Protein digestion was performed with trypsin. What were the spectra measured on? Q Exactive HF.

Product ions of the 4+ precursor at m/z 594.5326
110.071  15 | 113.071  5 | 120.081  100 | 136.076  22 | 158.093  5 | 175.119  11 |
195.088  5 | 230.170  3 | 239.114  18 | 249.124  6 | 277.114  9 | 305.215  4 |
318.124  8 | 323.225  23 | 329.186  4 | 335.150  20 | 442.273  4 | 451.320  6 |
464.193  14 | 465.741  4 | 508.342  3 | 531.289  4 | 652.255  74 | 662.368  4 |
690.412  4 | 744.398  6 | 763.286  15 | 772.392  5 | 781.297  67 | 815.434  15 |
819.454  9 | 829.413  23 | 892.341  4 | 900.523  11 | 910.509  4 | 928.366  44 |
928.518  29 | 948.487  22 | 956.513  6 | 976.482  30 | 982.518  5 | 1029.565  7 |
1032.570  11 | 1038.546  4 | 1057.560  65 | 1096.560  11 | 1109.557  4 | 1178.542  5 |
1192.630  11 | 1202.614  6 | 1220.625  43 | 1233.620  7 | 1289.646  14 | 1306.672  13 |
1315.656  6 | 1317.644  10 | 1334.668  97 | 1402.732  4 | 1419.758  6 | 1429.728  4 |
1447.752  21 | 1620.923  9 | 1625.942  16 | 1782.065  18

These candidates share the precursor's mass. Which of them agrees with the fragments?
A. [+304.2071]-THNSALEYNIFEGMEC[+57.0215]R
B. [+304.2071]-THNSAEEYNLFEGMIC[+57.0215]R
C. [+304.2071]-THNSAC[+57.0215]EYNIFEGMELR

A, peptide [+304.2071]-THNSALEYNIFEGMEC[+57.0215]R.

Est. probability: 98%
Interpreted peaks: 175.119 (y1), 335.150 (y2), 464.193 (y3), 652.255 (y5), 781.297 (y6), 928.366 (y7), 329.186 (b3^2), 744.398 (b4), 815.434 (b5), 928.518 (b6), 1057.560 (b7), 1220.625 (b8), 1334.668 (b9), 1447.752 (b10), 158.093 (y1-NH3), 318.124 (y2-NH3), 763.286 (y6-H2O), 910.509 (b6-H2O), 1202.614 (b8-H2O), 1317.644 (b9-NH3), 900.523 (a6), 1029.565 (a7), 1192.630 (a8), 1306.672 (a9), 1419.758 (a10), 110.071 (imm(H)), 120.081 (imm(F)), 136.076 (imm(Y)), 305.215 (cleaved tag)